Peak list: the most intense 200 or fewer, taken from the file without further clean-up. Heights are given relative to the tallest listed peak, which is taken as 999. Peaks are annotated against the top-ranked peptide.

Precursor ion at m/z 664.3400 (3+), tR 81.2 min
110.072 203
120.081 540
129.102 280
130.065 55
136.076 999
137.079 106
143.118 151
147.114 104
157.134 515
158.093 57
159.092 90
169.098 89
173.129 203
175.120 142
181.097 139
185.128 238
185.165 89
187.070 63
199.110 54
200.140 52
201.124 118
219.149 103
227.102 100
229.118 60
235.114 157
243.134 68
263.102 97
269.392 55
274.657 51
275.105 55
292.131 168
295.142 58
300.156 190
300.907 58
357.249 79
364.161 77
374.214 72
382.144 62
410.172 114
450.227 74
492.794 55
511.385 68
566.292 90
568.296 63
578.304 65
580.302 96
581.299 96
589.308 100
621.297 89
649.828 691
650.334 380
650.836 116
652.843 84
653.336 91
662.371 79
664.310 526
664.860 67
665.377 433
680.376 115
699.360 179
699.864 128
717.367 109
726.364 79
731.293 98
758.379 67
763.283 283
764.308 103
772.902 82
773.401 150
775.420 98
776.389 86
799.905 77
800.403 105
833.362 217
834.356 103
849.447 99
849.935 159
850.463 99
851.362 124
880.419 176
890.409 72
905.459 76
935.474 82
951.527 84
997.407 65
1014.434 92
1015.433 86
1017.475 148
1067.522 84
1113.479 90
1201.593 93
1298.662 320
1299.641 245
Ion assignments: imm. H at 110.072, imm. F at 120.081, imm. Y at 136.076, imm. Y M+1 at 137.079, a2+ at 157.134, y1-NH3+ at 158.093, internal PA at 169.098, y1+ at 175.120, b2+ at 185.128, internal DA at 187.070, internal LD-CO at 201.124, internal LD at 229.118, internal DF at 263.102, internal FF at 295.142, b3+ at 300.156, y3+ at 374.214, internal DFF at 410.172, y11++ at 649.828, y11++ M+1 at 650.334, y11++ M+2 at 650.836, y12++ at 699.360, y12++ M+1 at 699.864, y13++ at 772.902, y13++ M+1 at 773.401, b14-H2O++ at 800.403, y7+ at 880.419, y8+ at 1017.475, y10+ at 1201.593, y11+ at 1298.662
Peptide: ALDFFVPALHYEVDAQR (0.99)
PTMs: none; Elemental formula: C93H135N23O26; Explained intensity: 46%; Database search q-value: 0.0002; Order not shown by the fragments: A1-L2, A8-L9, Y11-D14, A15-Q16

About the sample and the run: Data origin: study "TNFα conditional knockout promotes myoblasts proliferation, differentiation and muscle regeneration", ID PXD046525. Material from Mus musculus was analysed. Recorded for this sample: material: primary myoblasts; genotype: floxed control (Tnf flox); time: 2 days differentiation; extract: cytoplasmic protein fraction. The proteins underwent trypsin digestion. MS2 spectra: HCD, acquired on Orbitrap Exploris 480.